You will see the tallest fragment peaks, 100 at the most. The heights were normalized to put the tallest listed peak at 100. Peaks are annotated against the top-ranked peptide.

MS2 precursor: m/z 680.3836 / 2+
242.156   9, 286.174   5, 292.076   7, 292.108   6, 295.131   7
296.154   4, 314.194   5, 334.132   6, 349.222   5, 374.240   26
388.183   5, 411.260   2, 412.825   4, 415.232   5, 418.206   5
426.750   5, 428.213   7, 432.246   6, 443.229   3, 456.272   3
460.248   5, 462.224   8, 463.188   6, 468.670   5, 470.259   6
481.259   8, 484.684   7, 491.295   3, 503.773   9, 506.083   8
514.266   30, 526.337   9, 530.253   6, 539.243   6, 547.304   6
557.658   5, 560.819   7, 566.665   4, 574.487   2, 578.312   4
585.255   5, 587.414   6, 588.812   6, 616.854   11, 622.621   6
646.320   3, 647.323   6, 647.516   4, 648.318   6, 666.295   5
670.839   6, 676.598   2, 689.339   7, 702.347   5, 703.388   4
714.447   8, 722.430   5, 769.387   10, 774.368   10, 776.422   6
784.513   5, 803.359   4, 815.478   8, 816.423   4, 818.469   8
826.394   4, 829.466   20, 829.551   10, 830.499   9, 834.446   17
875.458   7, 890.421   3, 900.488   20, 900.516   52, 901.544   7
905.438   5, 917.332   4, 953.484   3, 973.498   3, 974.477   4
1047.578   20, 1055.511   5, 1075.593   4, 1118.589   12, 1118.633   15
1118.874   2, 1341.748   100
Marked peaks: y3 = 374.240, y6 = 714.447, y7 = 829.466, y7²⁺ = 415.232, y8 = 900.516, y9 = 1047.578, y10 = 1118.633, b4 = 460.248, b6 = 646.320, b7 = 774.368, y4-NH3 = 456.272, y6-NH3²⁺ = 349.222, b3-NH3 = 296.154, b4-NH3 = 443.229, b5-NH3 = 514.266, int. ADQI = 428.213
Interpretation: QIAFADQIVLNK [very strong, 99%]
Mods: none | Chemical formula: C62H102N16O18 | Calculated mass: 1358.7558 Da | Precursor error: -2.3 ppm | Share of listed intensity explained: 29% | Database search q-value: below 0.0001 | Precursor neutral mass: 1358.753 Da | Specificity: one end was not made by the enzyme

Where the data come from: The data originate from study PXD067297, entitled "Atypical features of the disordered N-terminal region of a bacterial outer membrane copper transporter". The sample was sourced from Caulobacter vibrioides NA1000. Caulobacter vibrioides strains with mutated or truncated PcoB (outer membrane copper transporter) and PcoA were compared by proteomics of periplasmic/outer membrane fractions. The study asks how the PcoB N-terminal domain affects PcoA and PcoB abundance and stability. Conditions of this sample: strain: NA1000; medium: PYE. enzyme=trypsin. The mass spectrometer was timsTOF Pro.